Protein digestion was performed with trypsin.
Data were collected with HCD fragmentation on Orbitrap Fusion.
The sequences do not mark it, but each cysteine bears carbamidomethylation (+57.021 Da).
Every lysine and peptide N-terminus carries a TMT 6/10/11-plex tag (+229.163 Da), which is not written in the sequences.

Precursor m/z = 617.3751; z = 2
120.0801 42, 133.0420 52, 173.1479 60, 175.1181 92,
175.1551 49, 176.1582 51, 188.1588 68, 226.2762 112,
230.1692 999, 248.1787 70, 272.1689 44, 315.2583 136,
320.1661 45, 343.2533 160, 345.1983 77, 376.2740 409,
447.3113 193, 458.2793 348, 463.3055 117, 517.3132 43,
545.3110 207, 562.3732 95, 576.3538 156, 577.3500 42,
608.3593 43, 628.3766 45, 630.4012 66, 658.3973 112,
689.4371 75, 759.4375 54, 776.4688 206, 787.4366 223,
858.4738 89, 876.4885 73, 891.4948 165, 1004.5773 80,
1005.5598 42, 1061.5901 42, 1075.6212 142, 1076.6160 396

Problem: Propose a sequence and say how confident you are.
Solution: LDSIEAK
Probability correct: 99%

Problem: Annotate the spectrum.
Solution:
| m/z | ion |
|---|---|
| 230.1692 | whole tag |
| 315.2583 | a1 |
| 343.2533 | b1 |
| 376.2740 | y1 |
| 447.3113 | y2 |
| 458.2793 | b2 |
| 517.3132 | a3 |
| 545.3110 | b3 |
| 576.3538 | y3 |
| 630.4012 | a4 |
| 658.3973 | b4 |
| 689.4371 | y4 |
| 759.4375 | y5-NH3 |
| 776.4688 | y5 |
| 787.4366 | b5 |
| 858.4738 | b6 |
| 891.4948 | y6 |

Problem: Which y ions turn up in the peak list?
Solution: y1, y2, y3, y4, y5 and y6.

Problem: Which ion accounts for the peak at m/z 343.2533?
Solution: Ion: b1. m/z: 343.2533. Corresponds to the first residue (L), charge 1+.